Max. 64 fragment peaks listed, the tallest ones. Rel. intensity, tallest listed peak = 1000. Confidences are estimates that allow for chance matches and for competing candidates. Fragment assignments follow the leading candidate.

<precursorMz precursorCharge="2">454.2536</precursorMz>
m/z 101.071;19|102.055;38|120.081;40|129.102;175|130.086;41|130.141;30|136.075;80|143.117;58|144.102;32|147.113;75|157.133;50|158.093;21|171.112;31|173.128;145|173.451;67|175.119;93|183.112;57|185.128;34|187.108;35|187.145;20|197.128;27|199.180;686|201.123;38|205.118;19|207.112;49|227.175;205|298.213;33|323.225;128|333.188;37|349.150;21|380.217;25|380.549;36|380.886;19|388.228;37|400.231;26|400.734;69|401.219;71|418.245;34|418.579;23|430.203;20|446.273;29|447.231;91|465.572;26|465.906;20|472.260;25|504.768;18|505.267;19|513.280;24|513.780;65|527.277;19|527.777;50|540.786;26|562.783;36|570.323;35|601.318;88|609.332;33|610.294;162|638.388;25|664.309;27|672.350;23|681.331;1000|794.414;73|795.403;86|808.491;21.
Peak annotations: y_1 +R at 175.12, y_3 +AS at 333.19, y_4 +N at 447.23, y_5 +Y at 610.29, y_6 +A at 681.33, y_7 +I at 794.41, b_2 +LI at 227.18, b_3 +A at 298.21, y_1-NH3 at 158.09, y_4-NH3 at 430.20, y_6-NH3 at 664.31, a_2 at 199.18, internal IA-CO at 157.13, internal IA at 185.13, internal AYN at 349.15, Y immonium at 136.08
Peptide matches:
1. LIAYNASR | almost certain
Mods: none; Chemical formula: C40H66N12O12; Precursor error: +0.4 ppm; Explained intensity: 55%; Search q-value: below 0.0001; Protein match: DUF3829 domain-containing protein (WMQ36_19685, A0ABV1D9X8); Position in protein: 220-227; Species: Enterocloster hominis

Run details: Conditions of this sample: material: cell lysate; treatment: vehicle (DMSO); time: 4 h. Proteolysis was carried out with trypsin. The peptides were measured on Orbitrap Fusion.